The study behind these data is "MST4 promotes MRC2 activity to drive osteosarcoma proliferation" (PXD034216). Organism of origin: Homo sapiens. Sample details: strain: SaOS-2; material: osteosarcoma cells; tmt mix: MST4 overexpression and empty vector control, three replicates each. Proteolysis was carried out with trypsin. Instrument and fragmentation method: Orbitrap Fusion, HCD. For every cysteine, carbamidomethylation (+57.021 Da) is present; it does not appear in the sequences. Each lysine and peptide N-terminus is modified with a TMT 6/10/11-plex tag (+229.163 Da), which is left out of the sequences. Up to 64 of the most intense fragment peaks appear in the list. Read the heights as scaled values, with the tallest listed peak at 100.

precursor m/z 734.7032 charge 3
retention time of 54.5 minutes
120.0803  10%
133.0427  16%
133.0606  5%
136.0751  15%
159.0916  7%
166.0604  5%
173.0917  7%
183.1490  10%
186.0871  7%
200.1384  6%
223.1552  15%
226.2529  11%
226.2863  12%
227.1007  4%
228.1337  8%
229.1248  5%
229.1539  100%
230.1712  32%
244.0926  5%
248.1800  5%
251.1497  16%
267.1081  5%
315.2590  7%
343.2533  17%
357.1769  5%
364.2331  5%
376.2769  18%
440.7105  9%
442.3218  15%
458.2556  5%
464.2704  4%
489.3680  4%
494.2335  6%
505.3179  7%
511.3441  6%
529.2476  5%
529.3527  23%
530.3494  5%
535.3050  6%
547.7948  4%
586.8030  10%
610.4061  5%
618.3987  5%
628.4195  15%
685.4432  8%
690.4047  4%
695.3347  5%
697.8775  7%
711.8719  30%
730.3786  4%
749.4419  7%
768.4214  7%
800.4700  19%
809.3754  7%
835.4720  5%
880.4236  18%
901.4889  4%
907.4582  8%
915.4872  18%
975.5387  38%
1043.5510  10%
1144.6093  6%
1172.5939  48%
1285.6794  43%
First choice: IVSVGDDQEIHIYDCPI (0.99)
Modified residues: only the fixed ones; Chemical formula: C94[13C]4H153N22[15N]O32S; Error: +0.0 ppm; Cleavages seen: 14 of 16; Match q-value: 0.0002; From protein: Superkiller complex protein 8 (SKIC8, Q9GZS3); Protein's organism: Homo sapiens; Order not fixed by the main ion series: Y13-D14, P16-I17
Assignments: immonium C(cam) 133.0427 | immonium Y 136.0751 | int(IH-CO) 223.1552 | y2 229.1539 | tag ion 230.1712 | int(DQ) 244.0926 | int(IH) 251.1497 | a1 315.2590 | b1 343.2533 | int(IHI) 364.2331 | b2 442.3218 | b3-H2O 511.3441 | b3 529.3527 | b4-H2O 610.4061 | b4 628.4195 | b5 685.4432 | b11++ 711.8719 | b12++ 768.4214 | b6 800.4700 | b14++ 907.4582 | b7 915.4872 | b8 1043.5510 | b9 1172.5939 | b10 1285.6794